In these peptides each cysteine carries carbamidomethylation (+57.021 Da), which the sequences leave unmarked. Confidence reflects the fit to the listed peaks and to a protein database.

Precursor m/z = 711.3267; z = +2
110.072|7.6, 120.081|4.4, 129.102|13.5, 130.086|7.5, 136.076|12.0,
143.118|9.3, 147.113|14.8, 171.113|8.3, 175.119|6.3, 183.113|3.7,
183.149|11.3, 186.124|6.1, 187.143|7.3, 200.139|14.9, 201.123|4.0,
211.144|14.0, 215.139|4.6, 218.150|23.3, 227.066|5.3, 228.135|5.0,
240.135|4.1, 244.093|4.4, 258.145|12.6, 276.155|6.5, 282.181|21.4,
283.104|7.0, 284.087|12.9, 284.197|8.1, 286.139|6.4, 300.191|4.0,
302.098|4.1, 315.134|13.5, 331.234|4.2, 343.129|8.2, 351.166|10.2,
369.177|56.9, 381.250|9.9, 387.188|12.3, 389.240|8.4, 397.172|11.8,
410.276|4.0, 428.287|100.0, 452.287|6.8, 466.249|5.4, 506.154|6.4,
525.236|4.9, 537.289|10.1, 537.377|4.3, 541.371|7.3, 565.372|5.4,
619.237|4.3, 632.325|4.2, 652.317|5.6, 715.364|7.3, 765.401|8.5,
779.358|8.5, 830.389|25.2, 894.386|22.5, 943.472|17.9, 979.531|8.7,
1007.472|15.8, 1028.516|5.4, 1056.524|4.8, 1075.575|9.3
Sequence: EN[Deamidated]GIIDM[Oxidation]NELEK (strong, 95%)
Chemical formula: C58H96N14O25S; Theoretical neutral mass: 1420.6392 Da; Mass error: -0.2 ppm; Explained intensity: 28%; Source protein: cysteine desulfurase (LOC118273453, A0A2H1VZL4)
Peaks accounted for:
147.113  y1
276.155  y2
389.240  y3
632.325  y5
779.358  y6
894.386  y7
1007.472  y8
302.098  b3
129.102  y1-H2O
130.086  y1-NH3
258.145  y2-H2O
715.364  y6-CH4SO
830.389  y7-CH4SO
943.472  y8-CH4SO
227.066  b2-H2O
284.087  b3-H2O
397.172  b4-H2O

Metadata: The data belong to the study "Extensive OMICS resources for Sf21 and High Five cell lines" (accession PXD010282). Species in the dataset: Spodoptera frugiperda and Trichoplusia ni. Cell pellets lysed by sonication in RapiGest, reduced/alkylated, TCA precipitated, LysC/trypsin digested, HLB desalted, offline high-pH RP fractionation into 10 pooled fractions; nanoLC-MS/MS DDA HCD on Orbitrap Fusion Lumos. The sample: strain: Sf21; material: cells; extract: tryptic peptides, high pH reversed-phase prefractionated; method: MaxQuant Andromeda peak list, HCD FTMS. Proteins were cut into peptides with trypsin. Where isotope peaks gave a fragment's charge, it was converted to its singly charged m/z.